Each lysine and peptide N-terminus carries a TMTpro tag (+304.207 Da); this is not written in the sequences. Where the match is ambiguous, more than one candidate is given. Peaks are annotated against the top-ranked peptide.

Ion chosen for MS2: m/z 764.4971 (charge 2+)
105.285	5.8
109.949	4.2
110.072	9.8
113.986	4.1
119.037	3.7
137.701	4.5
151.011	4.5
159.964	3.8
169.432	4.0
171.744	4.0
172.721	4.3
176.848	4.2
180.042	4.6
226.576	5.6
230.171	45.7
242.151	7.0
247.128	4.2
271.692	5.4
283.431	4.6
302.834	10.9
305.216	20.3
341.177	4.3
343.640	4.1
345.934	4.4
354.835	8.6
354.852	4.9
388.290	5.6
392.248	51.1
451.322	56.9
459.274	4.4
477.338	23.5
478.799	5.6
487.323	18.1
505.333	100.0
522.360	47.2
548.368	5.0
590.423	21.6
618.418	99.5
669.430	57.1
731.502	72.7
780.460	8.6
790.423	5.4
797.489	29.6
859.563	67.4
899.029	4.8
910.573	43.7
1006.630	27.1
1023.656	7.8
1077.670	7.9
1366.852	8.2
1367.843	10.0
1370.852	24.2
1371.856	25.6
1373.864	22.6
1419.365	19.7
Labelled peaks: internal LQ = 242.151; intact tag = 305.216; b1 = 392.248; y1 = 451.322; a2 = 477.338; b2-H2O = 487.323; b2 = 505.333; y2 = 522.360; a3 = 590.423; b3 = 618.418; y3 = 669.430; b4 = 731.502; y4-NH3 = 780.460; y4 = 797.489; b5 = 859.563; y5 = 910.573; b6 = 1006.630; y6 = 1023.656; b7 = 1077.670
Top hit: SLILQFAK
P(correct): 0.99
Formula: C60[13C]14H124N12[15N]4O17
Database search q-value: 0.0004
Protein: 6-phosphofructo-2-kinase/fructose-2,6-bisphosphatase 1 (Pfkfb1, P70266)
Position in protein: 141-148
Taxon: Mus musculus
Neutral mass: 1526.980 Da

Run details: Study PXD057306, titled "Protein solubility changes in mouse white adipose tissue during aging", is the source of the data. The biological source of the sample is Mus musculus. Experimental condition: run type: fraction series; material: white adipose tissue; fraction: basic pH reverse phase fraction 12. The proteins underwent trypsin digestion. Acquired on Q Exactive HF with HCD.